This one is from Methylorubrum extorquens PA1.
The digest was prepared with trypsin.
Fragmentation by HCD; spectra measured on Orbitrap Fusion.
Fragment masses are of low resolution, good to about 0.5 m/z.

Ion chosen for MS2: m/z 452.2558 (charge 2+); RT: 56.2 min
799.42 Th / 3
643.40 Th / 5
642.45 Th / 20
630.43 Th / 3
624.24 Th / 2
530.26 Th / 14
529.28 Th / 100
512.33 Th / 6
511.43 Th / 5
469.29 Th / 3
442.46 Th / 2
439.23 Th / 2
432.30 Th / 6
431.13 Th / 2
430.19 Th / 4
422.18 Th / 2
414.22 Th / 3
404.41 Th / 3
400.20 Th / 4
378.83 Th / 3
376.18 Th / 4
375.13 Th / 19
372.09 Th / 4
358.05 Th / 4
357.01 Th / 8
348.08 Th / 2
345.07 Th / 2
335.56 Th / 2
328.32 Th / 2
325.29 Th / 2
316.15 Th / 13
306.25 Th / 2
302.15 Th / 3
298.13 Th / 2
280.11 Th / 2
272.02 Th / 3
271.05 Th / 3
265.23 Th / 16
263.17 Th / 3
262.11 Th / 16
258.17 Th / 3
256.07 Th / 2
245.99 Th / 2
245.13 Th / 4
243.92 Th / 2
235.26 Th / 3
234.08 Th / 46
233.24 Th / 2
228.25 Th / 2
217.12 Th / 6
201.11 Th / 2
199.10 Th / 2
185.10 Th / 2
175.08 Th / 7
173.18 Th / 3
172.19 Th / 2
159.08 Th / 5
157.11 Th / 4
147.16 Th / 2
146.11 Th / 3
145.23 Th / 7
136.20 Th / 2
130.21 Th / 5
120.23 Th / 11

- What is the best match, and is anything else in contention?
  [+43.0058]-TIRDLSR, good; NFLPSIGR, speculative
The fragments do not clearly separate these candidates.

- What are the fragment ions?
  175.08 (y1), 262.11 (y2), 375.13 (y3), 145.23 (b1), 258.17 (b2), 414.22 (b3), 529.28 (b4), 265.23 (b4++), 642.45 (b5), 157.11 (y1-H2O), 245.13 (y2-NH3), 512.33 (b4-NH3), 624.24 (b5-H2O), 376.18 (y3 isotope), 530.26 (b4 isotope), 643.40 (b5 isotope)

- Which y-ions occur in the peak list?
  y1, y2 and y3.

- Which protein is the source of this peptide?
  Nitrate- and nitrite sensing domain-containing protein (KEC54_21955, A0AAX3WEB7), residues 591 to 597 (shared; other genes: 1).